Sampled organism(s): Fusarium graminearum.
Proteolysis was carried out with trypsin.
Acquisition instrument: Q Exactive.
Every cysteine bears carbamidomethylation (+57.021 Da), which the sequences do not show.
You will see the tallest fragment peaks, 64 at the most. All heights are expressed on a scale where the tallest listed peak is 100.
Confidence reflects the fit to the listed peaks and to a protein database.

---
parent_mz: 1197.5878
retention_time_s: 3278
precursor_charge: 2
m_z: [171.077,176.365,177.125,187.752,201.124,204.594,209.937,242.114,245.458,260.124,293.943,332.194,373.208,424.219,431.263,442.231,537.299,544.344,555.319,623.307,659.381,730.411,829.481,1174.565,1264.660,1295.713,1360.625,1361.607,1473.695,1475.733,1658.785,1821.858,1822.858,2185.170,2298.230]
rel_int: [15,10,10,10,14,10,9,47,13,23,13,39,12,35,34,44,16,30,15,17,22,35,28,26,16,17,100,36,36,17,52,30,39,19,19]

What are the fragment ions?
y(3)	332.194
y(4)	431.263
y(5)	544.344
y(6)	659.381
y(7)	730.411
y(8)	829.481
y(11)	1174.565
y(13)	1360.625
y(14)	1473.695
y(16)	1658.785
y(17)	1821.858
b(3)	260.124
b(4)	373.208
b(2)-H2O	171.077
b(3)-H2O	242.114
b(5)-H2O	442.231
b(6)-H2O	555.319
int IS	201.124
y(17) M+1	1822.858

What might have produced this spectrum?
STAISLYGQLGEDDDVADIVGQK [99%]

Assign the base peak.
That peak, m/z 1360.625, is y(13): the last 13 residues (GEDDDVADIVGQK), charge 1+.